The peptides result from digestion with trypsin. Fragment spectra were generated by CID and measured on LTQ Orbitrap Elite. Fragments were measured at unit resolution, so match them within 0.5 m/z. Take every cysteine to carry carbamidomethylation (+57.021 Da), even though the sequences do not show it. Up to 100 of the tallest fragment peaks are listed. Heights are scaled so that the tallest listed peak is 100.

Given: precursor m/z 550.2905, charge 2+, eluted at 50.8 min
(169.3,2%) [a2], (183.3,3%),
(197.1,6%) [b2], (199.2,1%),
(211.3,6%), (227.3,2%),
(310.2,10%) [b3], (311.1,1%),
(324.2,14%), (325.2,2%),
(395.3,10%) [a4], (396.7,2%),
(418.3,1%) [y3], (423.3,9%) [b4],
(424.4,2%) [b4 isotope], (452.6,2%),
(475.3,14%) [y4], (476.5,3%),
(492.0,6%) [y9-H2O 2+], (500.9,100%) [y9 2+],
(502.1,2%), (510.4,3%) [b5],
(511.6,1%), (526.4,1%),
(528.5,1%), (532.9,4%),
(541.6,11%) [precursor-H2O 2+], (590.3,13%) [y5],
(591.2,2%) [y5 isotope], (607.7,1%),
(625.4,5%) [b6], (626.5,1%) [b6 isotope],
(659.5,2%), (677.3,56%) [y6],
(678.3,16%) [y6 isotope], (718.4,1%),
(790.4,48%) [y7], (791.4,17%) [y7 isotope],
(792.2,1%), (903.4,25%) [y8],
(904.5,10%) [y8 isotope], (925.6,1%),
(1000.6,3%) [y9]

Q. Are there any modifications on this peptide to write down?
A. No modification to report.

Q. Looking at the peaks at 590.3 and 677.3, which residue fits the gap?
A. Gap: 87.0 | Match: serine (S) | Residue mass: 87.0

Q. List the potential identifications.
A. VPILSDGNER
Assignment confidence: high